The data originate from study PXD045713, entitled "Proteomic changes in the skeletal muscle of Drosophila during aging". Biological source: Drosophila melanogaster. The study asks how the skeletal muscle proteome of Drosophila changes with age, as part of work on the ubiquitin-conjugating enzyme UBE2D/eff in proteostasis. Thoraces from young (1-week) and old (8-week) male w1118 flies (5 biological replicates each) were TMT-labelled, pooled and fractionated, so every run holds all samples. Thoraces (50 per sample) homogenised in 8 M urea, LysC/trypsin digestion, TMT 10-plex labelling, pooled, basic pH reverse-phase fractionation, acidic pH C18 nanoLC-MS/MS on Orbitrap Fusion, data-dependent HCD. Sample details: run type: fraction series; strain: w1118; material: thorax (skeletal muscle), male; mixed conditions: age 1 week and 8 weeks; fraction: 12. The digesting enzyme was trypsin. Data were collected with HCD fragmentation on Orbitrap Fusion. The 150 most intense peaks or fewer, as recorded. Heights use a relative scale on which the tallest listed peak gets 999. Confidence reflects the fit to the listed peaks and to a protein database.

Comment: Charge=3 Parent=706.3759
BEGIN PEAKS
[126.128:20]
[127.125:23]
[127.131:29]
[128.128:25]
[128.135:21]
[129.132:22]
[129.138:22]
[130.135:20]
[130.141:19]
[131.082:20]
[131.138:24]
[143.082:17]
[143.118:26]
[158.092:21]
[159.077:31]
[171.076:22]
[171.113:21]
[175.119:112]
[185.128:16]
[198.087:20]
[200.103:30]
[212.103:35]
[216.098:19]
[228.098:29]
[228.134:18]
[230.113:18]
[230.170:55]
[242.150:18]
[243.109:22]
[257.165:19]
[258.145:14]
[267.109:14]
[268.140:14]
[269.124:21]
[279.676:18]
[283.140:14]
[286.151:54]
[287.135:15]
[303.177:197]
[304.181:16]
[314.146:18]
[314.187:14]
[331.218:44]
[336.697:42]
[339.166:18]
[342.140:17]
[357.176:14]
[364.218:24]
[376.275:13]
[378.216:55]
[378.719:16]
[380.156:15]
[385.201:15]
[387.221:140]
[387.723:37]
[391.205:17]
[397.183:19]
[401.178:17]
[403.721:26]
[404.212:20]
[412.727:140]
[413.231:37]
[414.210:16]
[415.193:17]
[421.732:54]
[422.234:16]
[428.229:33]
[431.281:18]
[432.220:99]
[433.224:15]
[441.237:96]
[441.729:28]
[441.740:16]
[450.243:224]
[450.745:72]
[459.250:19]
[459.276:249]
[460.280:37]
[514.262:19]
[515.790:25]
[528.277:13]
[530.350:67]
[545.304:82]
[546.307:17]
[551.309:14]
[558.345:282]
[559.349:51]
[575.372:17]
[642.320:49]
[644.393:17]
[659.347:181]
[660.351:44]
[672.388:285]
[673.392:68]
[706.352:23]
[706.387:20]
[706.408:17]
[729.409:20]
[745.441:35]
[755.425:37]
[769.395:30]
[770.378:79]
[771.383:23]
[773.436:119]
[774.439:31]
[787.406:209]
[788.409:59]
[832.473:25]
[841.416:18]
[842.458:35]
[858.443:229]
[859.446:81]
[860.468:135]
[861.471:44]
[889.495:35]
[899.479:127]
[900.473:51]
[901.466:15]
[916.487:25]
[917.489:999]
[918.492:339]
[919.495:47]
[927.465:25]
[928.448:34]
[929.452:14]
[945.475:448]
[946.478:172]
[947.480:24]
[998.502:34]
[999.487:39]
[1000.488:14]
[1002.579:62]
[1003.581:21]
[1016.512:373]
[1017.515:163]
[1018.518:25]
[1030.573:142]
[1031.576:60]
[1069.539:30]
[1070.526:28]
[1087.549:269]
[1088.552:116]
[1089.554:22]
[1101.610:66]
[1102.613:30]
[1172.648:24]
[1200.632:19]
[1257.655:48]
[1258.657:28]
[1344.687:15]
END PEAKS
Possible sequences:
1. [TMT6plex]-TQVNTSGLAASAQNLEQR (99%)
Molecular formula: C84[13C]4H150N27[15N]O32
Intensity explained: 83%
Bonds covered: 17 of 17
Identified fragments: y1 (175.12) | y2 (303.18) | y3 (432.22) | y4 (545.30) | y5 (659.35) | y6 (787.41) | y7 (858.44) | y8 (945.48) | y9 (1016.51) | y10 (1087.55) | y11 (1200.63) | y12 (1257.66) | y13 (1344.69) | b1 (331.22) | b2 (459.28) | b3 (558.35) | b4 (672.39) | b5 (773.44) | b6 (860.47) | b7 (917.49) | b8 (1030.57) | b9 (1101.61) | b10 (1172.65) | y1-NH3 (158.09) | y2-NH3 (286.15) | y3-H2O (414.21) | y3-NH3 (415.19) | y4-NH3 (528.28) | y5-NH3 (642.32) | y6-H2O (769.40) | y6-NH3 (770.38) | y6-H2O 2+ (385.20) | y7-NH3 (841.42) | y8-H2O (927.47) | y8-NH3 (928.45) | y9-H2O (998.50) | y9-NH3 (999.49) | y10-H2O (1069.54) | y10-NH3 (1070.53) | b5-H2O (755.43) | b6-H2O (842.46) | b7-H2O (899.48) | a2 (431.28) | a3 (530.35) | a4 (644.39) | a5 (745.44) | a6 (832.47) | a7 (889.50) | a8 (1002.58) | int(AS-CO) (131.08) | int(AA) (143.08) | int(GL-CO) (143.12) | int(AS) (159.08) | int(GL) (171.11) | int(LA) (185.13) | int(NT-H2O) (198.09) | int(AQ) (200.10) | int(AAS-H2O) (212.10) | int(NT) (216.10) | int(QV) (228.13) | int(AAS) (230.11) | int(GLA) (242.15) | int(QN) (243.11) | int(SGL) (258.15) | int(SAQ-H2O) (269.12) | int(SAQ) (287.14) | int(AQN) (314.15) | int(NLE-H2O) (339.17) | int(NLE) (357.18) | int(SAQN) (401.18) | intact tag (230.17) | tag reporter (126.13) | tag reporter (127.13) | tag reporter (127.13) | tag reporter (128.13) | tag reporter (128.14) | tag reporter (129.13) | tag reporter (129.14) | tag reporter (130.14) | tag reporter (130.14) | tag reporter (131.14) | y2 iso1 (304.18) | y3 iso1 (433.22) | b2 iso1 (460.28) | y4 iso1 (546.31) | b3 iso1 (559.35) | y5 iso1 (660.35) | b4 iso1 (673.39) | y6-NH3 iso1 (771.38) | b5 iso1 (774.44) | y6 iso1 (788.41) | y7 iso1 (859.45) | b6 iso1 (861.47) | b7 iso1 (918.49) | b7 iso2 (919.50) | y8-NH3 iso1 (929.45) | y8 iso1 (946.48) | y8 iso2 (947.48) | y9-NH3 iso1 (1000.49) | a8 iso1 (1003.58) | y9 iso1 (1017.52) | y9 iso2 (1018.52) | b8 iso1 (1031.58) | y10 iso1 (1088.55) | y10 iso2 (1089.55) | b9 iso1 (1102.61) | y12 iso1 (1258.66)